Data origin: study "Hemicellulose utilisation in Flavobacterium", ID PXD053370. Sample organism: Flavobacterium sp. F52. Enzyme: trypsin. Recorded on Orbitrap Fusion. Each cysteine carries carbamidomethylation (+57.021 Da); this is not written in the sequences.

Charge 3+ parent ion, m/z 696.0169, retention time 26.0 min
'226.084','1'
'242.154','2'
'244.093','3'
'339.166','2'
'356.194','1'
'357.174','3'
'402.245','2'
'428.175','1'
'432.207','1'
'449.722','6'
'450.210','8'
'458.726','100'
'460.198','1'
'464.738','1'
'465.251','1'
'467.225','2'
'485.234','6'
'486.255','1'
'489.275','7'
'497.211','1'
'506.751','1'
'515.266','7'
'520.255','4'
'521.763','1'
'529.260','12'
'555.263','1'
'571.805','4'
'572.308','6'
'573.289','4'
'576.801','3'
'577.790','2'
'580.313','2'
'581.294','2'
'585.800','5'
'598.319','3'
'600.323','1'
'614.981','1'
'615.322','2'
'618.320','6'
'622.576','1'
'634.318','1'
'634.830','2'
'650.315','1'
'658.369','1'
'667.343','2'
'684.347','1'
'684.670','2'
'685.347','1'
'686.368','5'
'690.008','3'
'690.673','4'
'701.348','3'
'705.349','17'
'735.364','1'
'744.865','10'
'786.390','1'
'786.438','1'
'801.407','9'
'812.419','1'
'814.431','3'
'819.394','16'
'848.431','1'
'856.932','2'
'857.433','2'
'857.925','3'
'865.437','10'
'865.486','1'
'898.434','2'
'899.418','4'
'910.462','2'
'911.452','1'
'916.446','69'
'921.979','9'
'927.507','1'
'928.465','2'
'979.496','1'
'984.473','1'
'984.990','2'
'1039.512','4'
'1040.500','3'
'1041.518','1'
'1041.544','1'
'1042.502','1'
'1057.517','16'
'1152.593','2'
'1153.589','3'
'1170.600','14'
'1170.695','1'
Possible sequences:
1) ENLQLSKDEIPNSESLNR [50%]
2) ENLQLSKDEIPNSESINR [50%]
These differ only by I and L, which have the same mass.
Neutral mass: 2085.029 Da
Peak annotations, taking the likeliest candidate: 402.25 is y3 | 489.28 is y4 | 618.32 is y5 | 705.35 is y6 | 819.39 is y7 | 916.45 is y8 | 458.73 is y8 2+ | 515.27 is y9 2+ | 701.35 is y12 2+ | 744.87 is y13 2+ | 801.41 is y14 2+ | 865.44 is y15 2+ | 921.98 is y16 2+ | 244.09 is b2 | 357.17 is b3 | 485.23 is b4 | 598.32 is b5 | 685.35 is b6 | 928.47 is b8 | 464.74 is b8 2+ | 1057.52 is b9 | 529.26 is b9 2+ | 1170.60 is b10 | 585.80 is b10 2+ | 634.32 is b11 2+ | 898.43 is y8-H2O | 899.42 is y8-NH3 | 449.72 is y8-H2O 2+ | 450.21 is y8-NH3 2+ | 506.75 is y9-NH3 2+ | 856.93 is y15-NH3 2+ | 226.08 is b2-H2O | 339.17 is b3-H2O | 467.23 is b4-H2O | 580.31 is b5-H2O | 581.29 is b5-NH3 | 667.34 is b6-H2O | 910.46 is b8-H2O | 911.45 is b8-NH3 | 1039.51 is b9-H2O | 1040.50 is b9-NH3 | 520.26 is b9-H2O 2+ | 1152.59 is b10-H2O | 576.80 is b10-H2O 2+ | 690.01 is parent-H2O 3+ | 356.19 is internal NLQ | 428.18 is internal PNSE | 460.20 is internal SKDE | 486.26 is internal KDEI | 857.43 is y15-NH3 2+ M+1 | 1153.59 is b10-H2O M+1